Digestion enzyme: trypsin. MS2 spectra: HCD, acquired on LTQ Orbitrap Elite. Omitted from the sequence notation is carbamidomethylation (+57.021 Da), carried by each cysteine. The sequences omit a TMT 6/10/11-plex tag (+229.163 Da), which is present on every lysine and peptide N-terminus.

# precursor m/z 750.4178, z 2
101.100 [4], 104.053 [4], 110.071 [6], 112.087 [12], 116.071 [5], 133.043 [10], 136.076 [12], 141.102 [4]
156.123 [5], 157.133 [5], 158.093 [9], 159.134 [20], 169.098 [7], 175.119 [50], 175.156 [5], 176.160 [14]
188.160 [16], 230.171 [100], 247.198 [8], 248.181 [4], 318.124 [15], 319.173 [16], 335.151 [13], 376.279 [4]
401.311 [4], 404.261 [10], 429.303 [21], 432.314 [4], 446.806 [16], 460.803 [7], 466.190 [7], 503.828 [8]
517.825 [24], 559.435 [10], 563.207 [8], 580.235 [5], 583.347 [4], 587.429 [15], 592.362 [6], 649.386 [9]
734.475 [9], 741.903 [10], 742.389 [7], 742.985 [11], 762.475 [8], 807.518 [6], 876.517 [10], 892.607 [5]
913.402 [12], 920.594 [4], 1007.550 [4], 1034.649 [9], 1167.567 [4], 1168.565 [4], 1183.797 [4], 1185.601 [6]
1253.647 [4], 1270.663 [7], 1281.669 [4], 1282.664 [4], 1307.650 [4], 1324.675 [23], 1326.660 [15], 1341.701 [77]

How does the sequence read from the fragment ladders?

Precursor: m/z 750.4178; charge: 2+; neutral mass: 1498.821 Da.

From the C-terminus, the y series, with water plus one proton (19.018) as its origin:
y1 175.119: +156.101 = R
y2 335.151: +160.032 = C(+57.02)
y3 466.190: +131.039 = M
y4 580.235: +114.045 = N
y ion 913.402: +333.167 = perhaps F + W (order unknown)
From the last y ion up to MH+: 586.43 = K(+229.16) with the terminal +229.16

For the b series, read from the N-terminus and start from a proton (1.007):
b1 587.429: +586.422 = K(+229.16) with the terminal +229.16
b3 807.518: +220.089 = perhaps G + Y (order unknown)
b4 920.594: +113.076 = L/I
b5 1034.649: +114.055 = N
The whole peptide (MH+ - H2O) lies 447.17 above the last b ion, matching an unassigned stretch

Putting the steps together: K[220.089 Da]LNMCR. This is not a full sequence. L = Leu or Ile.

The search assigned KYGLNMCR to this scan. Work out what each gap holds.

220.089 Da is YG, whose residues add up to 220.085.
Whole peptide: calculated 1498.815 Da, measured 1498.821.

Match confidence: confident
Assigned peaks: immonium M at 104.053; immonium R-NH3 at 112.087; immonium C(cam) at 133.043; immonium Y at 136.076; y1-NH3 at 158.093; y1 at 175.119; tag ion at 230.171; y2-NH3 at 318.124; y2 at 335.151; b4(2+) at 460.803; y3 at 466.190; b5(2+) at 517.825; a1 at 559.435; y4-NH3 at 563.207; y4 at 580.235; b6(2+) at 583.347; b1 at 587.429; precursor-NH3(2+) at 741.903; b3 at 807.518; a4 at 892.607; y7 at 913.402; b4 at 920.594; b5 at 1034.649